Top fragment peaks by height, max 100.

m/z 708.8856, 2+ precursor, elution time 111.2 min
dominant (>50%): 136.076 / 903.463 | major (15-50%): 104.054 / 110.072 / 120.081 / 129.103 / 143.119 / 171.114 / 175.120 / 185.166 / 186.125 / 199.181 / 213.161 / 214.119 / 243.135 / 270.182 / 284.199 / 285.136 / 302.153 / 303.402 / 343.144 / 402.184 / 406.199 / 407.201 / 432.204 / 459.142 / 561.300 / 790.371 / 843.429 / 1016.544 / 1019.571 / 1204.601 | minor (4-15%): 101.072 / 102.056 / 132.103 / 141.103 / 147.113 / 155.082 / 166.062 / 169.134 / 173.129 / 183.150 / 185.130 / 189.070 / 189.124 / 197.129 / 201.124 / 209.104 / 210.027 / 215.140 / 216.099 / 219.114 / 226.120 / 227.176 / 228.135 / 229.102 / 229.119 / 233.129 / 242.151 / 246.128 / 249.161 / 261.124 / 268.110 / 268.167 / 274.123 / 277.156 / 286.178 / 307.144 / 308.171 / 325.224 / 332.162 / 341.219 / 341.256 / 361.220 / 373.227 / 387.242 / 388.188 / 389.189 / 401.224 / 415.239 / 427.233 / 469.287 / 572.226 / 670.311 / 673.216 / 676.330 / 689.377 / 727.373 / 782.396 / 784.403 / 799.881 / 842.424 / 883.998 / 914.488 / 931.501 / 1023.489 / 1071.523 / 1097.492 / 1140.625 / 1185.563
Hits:
  VLGMLLNDAEVSR (confidence 99%)
Modified residues: none
Formula: C60H105N17O20S
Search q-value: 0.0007
Protein: Alanine--tRNA ligase, mitochondrial (AlaRS-m, Q9VRJ1)
Position in protein: 544-556
Protein's organism: Drosophila melanogaster
Observed mass: 1415.757 Da
Residues whose order the peaks leave open: V1-L2, A9-E10, V11-S12
Peaks accounted for:
- imm(E), 102.056
- imm(M), 104.054
- y1, 175.120
- a2, 185.166
- b2, 213.161
- b3, 270.182
- int LGM, 302.153
- int LLN, 341.219
- y3, 361.220
- a4, 373.227
- b4, 401.224
- int LGML, 415.239
- y5, 561.300
- y6, 676.330
- y7, 790.371
- y8, 903.463
- y9, 1016.544
- y11, 1204.601

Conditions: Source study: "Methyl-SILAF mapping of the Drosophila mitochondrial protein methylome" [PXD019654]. Derived from Drosophila melanogaster. The peptides result from digestion with trypsin. Fragmented using HCD.